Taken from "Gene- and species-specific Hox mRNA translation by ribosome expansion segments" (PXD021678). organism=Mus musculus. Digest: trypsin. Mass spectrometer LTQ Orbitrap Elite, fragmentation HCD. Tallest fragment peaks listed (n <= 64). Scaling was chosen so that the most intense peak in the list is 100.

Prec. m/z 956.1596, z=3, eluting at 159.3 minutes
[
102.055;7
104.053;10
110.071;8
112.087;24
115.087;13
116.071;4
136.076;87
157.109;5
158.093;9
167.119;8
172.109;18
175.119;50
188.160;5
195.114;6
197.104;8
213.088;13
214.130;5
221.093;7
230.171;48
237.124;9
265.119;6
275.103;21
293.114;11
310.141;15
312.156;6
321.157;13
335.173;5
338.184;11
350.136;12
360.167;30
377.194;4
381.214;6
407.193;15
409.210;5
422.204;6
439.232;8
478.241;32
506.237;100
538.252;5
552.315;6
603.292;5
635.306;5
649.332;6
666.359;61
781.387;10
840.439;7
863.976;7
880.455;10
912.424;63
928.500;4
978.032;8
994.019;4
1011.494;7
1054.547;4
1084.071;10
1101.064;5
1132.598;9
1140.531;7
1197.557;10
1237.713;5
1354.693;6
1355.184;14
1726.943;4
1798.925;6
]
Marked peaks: b4 (506.237), immonium Y (136.076), b8 (912.424), y5 (666.359), y1 (175.119), whole tag (230.171), a4 (478.241), immonium R-NH3 (112.087), b2-H2O (275.103), internal PPD (310.141), internal PPPD (407.193), internal PD (213.088), y2-NH3 (321.157), b3 (350.136), b2 (293.114), y2 (338.184), immonium M (104.053), y17 2+ (1084.071), b11 (1197.557), y6 (781.387), y7 (880.455), y18 2+ (1132.598), y1-NH3 (158.093), y3 (439.232), y15 2+ (978.032), internal PP-CO (167.119), internal YG (221.093), b9 (1011.494), y13 2+ (863.976), a1 (102.055), b10 (1140.531), y5-NH3 (649.332), internal PDV (312.156), y3-NH3 (422.204), a2 (265.119), internal PP (195.114), y4 (552.315), y8 (1237.713), b18 2+ (1101.064), b5 (603.292), internal PPDVE (538.252), internal PPDV (409.210), y1-H2O (157.109), internal PPPDVE (635.306), internal GR (214.130), internal YGR (377.194), y14 2+ (928.500), y13 (1726.943), b16 2+ (994.019)
First choice: [Acetyl]-SYGRPPPDVEGMTSLK[TMT6plex]VDNLTYR
How sure: 99%
Not ruled out: none
Mods: acetylation on the N-terminus and a TMT 6/10/11-plex tag on K16
Calculated monoisotopic mass: 2865.4534 Da
Cleavages seen: 17 of 22
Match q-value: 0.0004
Organism: Mus musculus
Observed mass: 2865.457 Da
Order taken from the database: S1-Y2, P7-D8, M12-L15